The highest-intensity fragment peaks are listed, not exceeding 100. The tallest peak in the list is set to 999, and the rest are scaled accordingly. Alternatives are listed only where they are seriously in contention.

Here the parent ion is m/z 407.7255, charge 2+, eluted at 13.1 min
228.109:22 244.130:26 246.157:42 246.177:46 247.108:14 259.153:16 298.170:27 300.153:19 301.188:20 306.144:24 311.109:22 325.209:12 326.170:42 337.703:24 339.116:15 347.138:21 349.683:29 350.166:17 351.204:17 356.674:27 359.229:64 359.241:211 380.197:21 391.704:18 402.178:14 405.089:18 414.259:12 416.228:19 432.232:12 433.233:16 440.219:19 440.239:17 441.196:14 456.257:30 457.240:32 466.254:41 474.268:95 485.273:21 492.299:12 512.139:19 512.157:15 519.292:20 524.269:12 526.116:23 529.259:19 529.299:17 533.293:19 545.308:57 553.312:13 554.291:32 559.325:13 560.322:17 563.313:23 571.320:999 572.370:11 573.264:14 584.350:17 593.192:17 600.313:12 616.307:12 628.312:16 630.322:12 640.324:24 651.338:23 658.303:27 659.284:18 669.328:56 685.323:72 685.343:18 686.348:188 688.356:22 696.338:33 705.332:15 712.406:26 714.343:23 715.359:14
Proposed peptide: KDPDLAR (prob. 99%)
Elemental formula: C34H59N11O12
Theoretical neutral mass: 813.4345 Da
Backbone bonds with an ion: 5 of 6
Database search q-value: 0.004
Peptide ends: one end was not made by the enzyme
Order not shown by the fragments: A6-R7
Matched peaks: 244.13 -> b2+, 246.16 -> y2+, 326.17 -> internal PDL, 359.24 -> y3+, 441.20 -> internal DPDL, 456.26 -> y4-H2O+, 457.24 -> y4-NH3+, 474.27 -> y4+, 553.31 -> y5-H2O+, 554.29 -> y5-NH3+, 571.32 -> y5+, 669.33 -> y6-NH3+, 686.35 -> y6+

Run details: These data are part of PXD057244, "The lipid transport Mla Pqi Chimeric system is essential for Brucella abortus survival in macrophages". Sample: Brucella abortus. Digest: trypsin. The data come from timsTOF Pro.